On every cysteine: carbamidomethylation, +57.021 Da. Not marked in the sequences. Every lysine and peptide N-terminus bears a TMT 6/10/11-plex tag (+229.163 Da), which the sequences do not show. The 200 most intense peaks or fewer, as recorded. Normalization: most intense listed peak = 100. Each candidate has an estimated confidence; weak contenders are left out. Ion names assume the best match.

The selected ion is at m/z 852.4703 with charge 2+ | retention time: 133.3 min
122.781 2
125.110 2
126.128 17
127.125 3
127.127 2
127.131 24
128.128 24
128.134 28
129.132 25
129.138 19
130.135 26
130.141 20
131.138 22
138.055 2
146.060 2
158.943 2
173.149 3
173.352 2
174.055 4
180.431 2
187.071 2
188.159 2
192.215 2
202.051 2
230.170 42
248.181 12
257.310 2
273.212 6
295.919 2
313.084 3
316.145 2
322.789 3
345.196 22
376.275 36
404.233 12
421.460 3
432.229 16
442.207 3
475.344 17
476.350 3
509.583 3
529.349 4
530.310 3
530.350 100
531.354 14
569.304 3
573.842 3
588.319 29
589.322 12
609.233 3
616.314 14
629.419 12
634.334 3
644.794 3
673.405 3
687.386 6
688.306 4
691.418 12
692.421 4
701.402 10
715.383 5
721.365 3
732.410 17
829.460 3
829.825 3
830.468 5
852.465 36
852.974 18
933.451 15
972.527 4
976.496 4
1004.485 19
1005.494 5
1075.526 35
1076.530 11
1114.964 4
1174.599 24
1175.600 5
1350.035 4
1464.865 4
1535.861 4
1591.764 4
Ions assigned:
ion	m/z
y(1)	376.275
y(3)	530.350
y(4)	629.419
b(1)	345.196
b(2)	432.229
b(4)	616.314
b(5)	715.383
b(6)	933.451
b(7)	1004.485
b(8)	1075.526
b(9)	1174.599
y(7)-NH3	972.527
a(2)	404.233
a(4)	588.319
a(5)	687.386
a(7)	976.496
tag ion	230.170
reporter ion	126.128
reporter ion	127.125
reporter ion	127.127
reporter ion	127.131
reporter ion	128.128
reporter ion	128.134
reporter ion	129.132
reporter ion	129.138
reporter ion	130.135
reporter ion	130.141
reporter ion	131.138
y(3) M+1	531.354
a(4) M+1	589.322
b(7) M+1	1005.494
b(8) M+1	1076.530
b(9) M+1	1175.600
Leading candidate: DSPSVW[Dioxidation]AAVPGK
Chance of being right: 0.90
Other possibilities: none
Mods: dioxidation on W6
Molecular formula: C71[13C]8H124N16[15N]2O23
Precursor mass error: -2.1 ppm
Explained intensity: 72%
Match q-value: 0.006
Protein: Profilin-1 (PFN1, P07737)
Residues: 27-38
Protein's organism: Homo sapiens
Stretches of unproven order: P3-S4, P10-G11

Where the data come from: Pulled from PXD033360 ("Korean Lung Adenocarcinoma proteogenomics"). Sample: Homo sapiens. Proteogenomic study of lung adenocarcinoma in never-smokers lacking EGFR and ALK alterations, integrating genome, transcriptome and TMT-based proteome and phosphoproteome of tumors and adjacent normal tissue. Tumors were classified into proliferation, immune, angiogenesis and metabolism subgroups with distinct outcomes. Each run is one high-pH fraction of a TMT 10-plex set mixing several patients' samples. Proteolytic enzyme: trypsin. Spectra from Q Exactive, fragmentation method HCD.